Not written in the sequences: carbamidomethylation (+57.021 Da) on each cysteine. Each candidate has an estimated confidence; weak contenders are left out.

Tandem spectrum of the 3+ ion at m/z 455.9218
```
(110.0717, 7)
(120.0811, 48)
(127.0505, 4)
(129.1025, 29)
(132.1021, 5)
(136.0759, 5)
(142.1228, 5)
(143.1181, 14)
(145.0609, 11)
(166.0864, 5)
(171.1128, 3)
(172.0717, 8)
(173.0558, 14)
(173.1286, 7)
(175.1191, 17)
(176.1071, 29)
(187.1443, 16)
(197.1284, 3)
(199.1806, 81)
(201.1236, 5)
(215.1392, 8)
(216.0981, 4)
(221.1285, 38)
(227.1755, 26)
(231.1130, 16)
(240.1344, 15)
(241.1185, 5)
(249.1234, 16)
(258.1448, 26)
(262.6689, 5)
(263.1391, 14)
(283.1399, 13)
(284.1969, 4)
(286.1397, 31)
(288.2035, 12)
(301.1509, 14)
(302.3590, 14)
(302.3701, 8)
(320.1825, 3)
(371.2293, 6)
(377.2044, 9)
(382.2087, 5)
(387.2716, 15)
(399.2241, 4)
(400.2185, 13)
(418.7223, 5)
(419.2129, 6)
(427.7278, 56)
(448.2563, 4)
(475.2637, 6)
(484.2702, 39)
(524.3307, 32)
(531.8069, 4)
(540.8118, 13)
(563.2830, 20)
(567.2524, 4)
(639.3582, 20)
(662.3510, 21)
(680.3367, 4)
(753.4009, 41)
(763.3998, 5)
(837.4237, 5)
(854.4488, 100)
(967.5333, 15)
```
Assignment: N(deam)GIIITNDHVIR - 98%
PTMs: deamidation on N1 | Molecular formula: C59H100N18O19 | Monoisotopic mass: 1364.7412 Da | Error: +1.7 ppm | Intensity explained: 63% | Cleavages seen: 10 of 11 | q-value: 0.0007 | Precursor neutral mass: 1364.744 Da | Residues the ladder does not order: N1-G2
Interpreted peaks:
175.12	y1+
288.20	y2+
387.27	y3+
524.33	y4+
262.67	y4++
639.36	y5+
320.18	y5++
753.40	y6+
377.20	y6++
854.45	y7+
427.73	y7++
967.53	y8+
484.27	y8++
540.81	y9++
173.06	b2+
286.14	b3+
399.22	b4+
837.42	y7-NH3+
418.72	y7-H2O++
419.21	y7-NH3++
475.26	y8-H2O++
531.81	y9-H2O++
145.06	a2+
258.14	a3+
371.23	a4+
143.12	internal GI-CO
171.11	internal GI
187.14	internal IT-CO
197.13	internal IT-H2O
199.18	internal II-CO
215.14	internal IT
216.10	internal TN
227.18	internal II
284.20	internal GII
110.07	Imm-H

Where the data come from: Species: Legionella pneumophila. Digestion of the proteins employed trypsin. Acquisition details: instrument Q Exactive, fragmentation HCD.